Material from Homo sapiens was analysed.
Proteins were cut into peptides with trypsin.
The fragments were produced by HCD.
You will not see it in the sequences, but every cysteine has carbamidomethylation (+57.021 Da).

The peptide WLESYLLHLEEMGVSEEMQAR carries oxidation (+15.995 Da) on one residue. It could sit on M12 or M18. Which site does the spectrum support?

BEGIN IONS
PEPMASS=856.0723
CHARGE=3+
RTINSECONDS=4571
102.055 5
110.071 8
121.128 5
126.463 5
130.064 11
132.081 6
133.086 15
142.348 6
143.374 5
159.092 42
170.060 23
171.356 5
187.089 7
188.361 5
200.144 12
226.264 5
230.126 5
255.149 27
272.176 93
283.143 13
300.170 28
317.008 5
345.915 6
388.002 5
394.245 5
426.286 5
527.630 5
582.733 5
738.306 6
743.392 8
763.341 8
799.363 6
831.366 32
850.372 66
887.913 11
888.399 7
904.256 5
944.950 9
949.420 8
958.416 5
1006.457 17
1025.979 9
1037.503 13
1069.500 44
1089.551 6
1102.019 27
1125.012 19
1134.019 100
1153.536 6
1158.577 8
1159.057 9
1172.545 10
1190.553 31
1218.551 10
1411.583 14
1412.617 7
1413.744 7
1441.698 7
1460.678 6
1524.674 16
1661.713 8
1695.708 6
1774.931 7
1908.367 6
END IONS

When tested against y6 at 763.341, y7 at 850.372 and y9 at 1006.457, the placement at M12 holds and the placement at M18 does not. It sits on M12: WLESYLLHLEEM[Oxidation]GVSEEMQAR.

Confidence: 99%
Peaks accounted for: {"imm E": 102.055, "imm H": 110.071, "imm W": 159.092, "a2": 272.176, "b2": 300.170, "y6": 763.341, "y14-CH4SO²⁺": 799.363, "y14²⁺": 831.366, "y7": 850.372, "y15²⁺": 887.913, "y9": 1006.457, "y17²⁺": 1025.979, "y18-CH4SO²⁺": 1037.503, "y18²⁺": 1069.500, "y19-CH4SO²⁺": 1102.019, "y19-H2O²⁺": 1125.012, "y19²⁺": 1134.019, "y20²⁺": 1190.553, "y12": 1411.583, "y13-CH4SO": 1460.678, "y13": 1524.674, "y14": 1661.713}